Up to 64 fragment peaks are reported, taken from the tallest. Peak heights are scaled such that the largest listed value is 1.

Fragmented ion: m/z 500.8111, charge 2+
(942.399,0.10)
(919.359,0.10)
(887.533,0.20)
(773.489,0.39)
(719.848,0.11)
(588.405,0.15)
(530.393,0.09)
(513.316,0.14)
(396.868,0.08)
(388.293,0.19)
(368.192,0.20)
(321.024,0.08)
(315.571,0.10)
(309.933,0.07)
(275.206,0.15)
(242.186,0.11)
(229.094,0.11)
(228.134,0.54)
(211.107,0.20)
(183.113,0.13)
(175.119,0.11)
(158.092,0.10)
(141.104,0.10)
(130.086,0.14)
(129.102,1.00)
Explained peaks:
y2 +KK: 275.206
y3 +L: 388.293
y5 +SI: 588.405
y7 +NA: 773.489
y8 +N: 887.533
b2 +LN: 228.134
y1-H2O: 129.102
y1-NH3: 130.086
b2-NH3: 211.107
internal NN: 229.094
internal LK: 242.186
Candidate peptides:
1) LNNASILKK - almost certain
Mods: none; Molecular formula: C44H81N13O13; Theoretical neutral mass: 999.6077 Da; Matched intensity: 68%; Bond coverage: 5 of 8; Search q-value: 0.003; Order not fixed by the main ion series: N3-A4, S5-I6

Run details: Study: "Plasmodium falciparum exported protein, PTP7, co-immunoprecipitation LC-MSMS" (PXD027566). Sample: Plasmodium falciparum 3D7. The sample: material: infected red blood cells, mid-trophozoite stage; genotype: PTP7-GFP endogenous tag; treatment: GFP-Trap pull-down of PTP7-GFP; time: mid-trophozoite stage; medium: RPMI 1640 with human serum and AlbuMAX II, human red blood cells; extract: co-immunoprecipitation eluate (GFP-Trap). Proteins were subjected to digestion with trypsin. Spectra from Q Exactive HF.